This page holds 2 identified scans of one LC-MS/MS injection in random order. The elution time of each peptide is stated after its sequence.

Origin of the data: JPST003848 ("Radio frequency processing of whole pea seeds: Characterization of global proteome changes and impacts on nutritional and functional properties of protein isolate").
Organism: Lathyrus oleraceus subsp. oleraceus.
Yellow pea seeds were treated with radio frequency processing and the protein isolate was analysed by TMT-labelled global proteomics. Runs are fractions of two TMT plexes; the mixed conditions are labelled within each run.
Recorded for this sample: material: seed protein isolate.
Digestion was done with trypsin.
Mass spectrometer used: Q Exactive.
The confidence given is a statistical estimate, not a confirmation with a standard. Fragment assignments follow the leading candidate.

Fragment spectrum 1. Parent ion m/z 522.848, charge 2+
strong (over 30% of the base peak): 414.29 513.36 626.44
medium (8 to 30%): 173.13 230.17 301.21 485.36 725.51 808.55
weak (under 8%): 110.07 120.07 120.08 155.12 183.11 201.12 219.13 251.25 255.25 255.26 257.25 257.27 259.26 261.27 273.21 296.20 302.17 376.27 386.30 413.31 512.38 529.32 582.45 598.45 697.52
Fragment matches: y1 +T 120.07; y2 +V 219.13; b1 +(tmt)-A 301.21; b2 +I 414.29; b3 +V 513.36; b4 +I 626.44; b5 +V 725.51; y2-18 201.12; y3-18 302.17; b6-18 808.55; a1 273.21; a2 386.30; a3 485.36; a4 598.45; a5 697.52; whole tag 230.17
Potential peptides:
- (tmt)-AIVIVTVT (prob. 99%)
RT (min): 71.4

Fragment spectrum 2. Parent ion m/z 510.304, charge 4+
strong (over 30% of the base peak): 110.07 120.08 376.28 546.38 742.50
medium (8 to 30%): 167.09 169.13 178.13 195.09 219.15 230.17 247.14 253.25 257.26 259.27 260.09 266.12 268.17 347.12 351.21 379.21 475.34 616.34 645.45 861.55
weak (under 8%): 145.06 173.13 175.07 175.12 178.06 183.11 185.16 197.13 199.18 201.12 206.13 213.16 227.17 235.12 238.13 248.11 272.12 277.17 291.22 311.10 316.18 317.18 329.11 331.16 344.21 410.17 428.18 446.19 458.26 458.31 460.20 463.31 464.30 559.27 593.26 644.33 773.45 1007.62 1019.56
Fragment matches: y1 +K(tmt) 376.28; y2 +V 475.34; y3 +A 546.38; y4 +V 645.45; y5 +P 742.50; y8 +AGH 1007.62; b2 +LS 201.12; b5 +SGD 460.20; b6 +V 559.27; b2-18 183.11; a2 173.13; internal SG 145.06; internal GH-28 167.09; internal PV-28 169.13; internal SS 175.07; internal VI-28 185.16; internal GH 195.09; internal PV 197.13; internal IL-28 199.18; internal VI 213.16; internal VF-28 219.15; internal IL 227.17; internal HP 235.12; internal VF 247.14; internal SGD 260.09; internal AGH 266.12; internal PVA 268.17; internal GDV 272.12; internal SSGD 347.12; internal LAGH 379.21; imm(H) 110.07; imm(F) 120.08; whole tag 230.17
Potential peptides:
- LSSGDVFVILAGHPVAVK(tmt) (prob. 99%)
RT (min): 69.4